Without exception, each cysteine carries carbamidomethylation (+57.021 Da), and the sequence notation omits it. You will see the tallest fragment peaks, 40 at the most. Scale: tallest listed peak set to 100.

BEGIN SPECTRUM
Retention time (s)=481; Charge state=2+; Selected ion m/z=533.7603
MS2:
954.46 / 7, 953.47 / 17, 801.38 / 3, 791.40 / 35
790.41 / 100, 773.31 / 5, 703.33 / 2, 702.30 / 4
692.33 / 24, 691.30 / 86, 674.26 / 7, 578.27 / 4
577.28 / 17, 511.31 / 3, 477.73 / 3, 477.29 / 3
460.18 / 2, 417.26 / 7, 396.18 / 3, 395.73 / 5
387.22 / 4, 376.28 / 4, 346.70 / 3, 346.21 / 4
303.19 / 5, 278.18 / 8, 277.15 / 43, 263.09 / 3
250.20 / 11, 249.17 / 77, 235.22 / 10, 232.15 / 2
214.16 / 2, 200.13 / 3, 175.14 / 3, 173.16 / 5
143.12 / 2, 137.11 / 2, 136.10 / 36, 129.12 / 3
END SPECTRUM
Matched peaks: 175.14 (y1), 232.15 (y2), 303.19 (y3), 417.26 (y4), 577.28 (y5), 691.30 (y6), 346.21 (y6++), 790.41 (y7), 395.73 (y7++), 953.47 (y8), 477.29 (y8++), 277.15 (b2), 376.28 (b3), 214.16 (y2-H2O), 674.26 (y6-NH3), 773.31 (y7-NH3), 249.17 (a2), 136.10 (imm. Y), 578.27 (y5 isotope), 692.33 (y6 isotope), 791.40 (y7 isotope), 954.46 (y8 isotope)
Best match: LYVNCNAGR, secure
Chemical formula: C44H71N15O14S
Theoretical neutral mass: 1065.5026 Da
Error: +3.3 ppm
Explained intensity: 87%
Cleavages seen: 8 of 8
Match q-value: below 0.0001
Protein match: DNA-directed RNA polymerase subunit beta (Nmar_0347, A9A459)
Position in protein: 560-568
Taxon: Nitrosopumilus maritimus
Neutral mass: 1065.506 Da

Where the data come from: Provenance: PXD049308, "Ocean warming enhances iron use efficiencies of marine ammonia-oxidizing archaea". Sample organism: Nitrosopumilus maritimus SCM1. Sample conditions: strain: SCM1; material: whole cells; medium: trace metal clean medium with 1 mM ammonia. The peptides come from proteins digested with trypsin. Analysis was carried out on Orbitrap Fusion. Expect fragment mass errors of up to 0.5 m/z.